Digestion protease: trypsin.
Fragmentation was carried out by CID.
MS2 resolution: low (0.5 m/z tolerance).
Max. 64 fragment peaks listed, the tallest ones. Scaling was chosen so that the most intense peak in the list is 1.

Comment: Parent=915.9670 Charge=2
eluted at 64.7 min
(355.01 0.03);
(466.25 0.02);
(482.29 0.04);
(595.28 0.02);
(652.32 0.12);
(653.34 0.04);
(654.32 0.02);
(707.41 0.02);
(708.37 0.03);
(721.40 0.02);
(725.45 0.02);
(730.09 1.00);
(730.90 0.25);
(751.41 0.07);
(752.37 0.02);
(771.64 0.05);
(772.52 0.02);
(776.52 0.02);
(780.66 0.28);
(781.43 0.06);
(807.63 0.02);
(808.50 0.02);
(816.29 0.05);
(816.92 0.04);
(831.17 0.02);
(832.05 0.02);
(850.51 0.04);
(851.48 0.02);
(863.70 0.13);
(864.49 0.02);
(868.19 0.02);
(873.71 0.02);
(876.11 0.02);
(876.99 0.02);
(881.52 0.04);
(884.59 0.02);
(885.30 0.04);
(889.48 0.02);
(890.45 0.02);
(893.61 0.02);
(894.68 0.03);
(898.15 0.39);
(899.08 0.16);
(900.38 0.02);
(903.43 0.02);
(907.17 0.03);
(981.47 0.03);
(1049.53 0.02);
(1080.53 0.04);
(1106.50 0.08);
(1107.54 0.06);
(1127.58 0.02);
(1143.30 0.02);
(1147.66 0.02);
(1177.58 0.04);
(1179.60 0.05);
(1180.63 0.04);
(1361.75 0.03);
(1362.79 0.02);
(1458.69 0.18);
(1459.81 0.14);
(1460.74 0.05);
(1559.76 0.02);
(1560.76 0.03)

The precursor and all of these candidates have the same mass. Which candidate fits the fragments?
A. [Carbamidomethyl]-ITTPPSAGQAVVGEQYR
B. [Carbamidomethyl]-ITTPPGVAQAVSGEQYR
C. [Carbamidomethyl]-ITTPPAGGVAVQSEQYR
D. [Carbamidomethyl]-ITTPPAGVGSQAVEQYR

Answer: A
Per candidate, the matched b and y ions number 19 for A, 10 for B, 10 for C and 10 for D.

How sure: high
Peaks accounted for: {"y3": 466.25, "y4": 595.28, "y5": 652.32, "y5 isotope": 653.34, "b7-H2O": 707.41, "b7-NH3": 708.37, "b7": 725.45, "y14^2": 730.09, "y6": 751.41, "y6 isotope": 752.37, "y15^2": 780.66, "y7": 850.51, "y7 isotope": 851.48, "y8-H2O": 903.43, "b10": 981.47, "y9": 1049.53, "b11": 1080.53, "y10": 1106.50, "y10 isotope": 1107.54, "y11": 1177.58, "b12": 1179.60, "b12 isotope": 1180.63, "y13": 1361.75, "y13 isotope": 1362.79, "y14": 1458.69, "y14 isotope": 1459.81, "y15": 1559.76}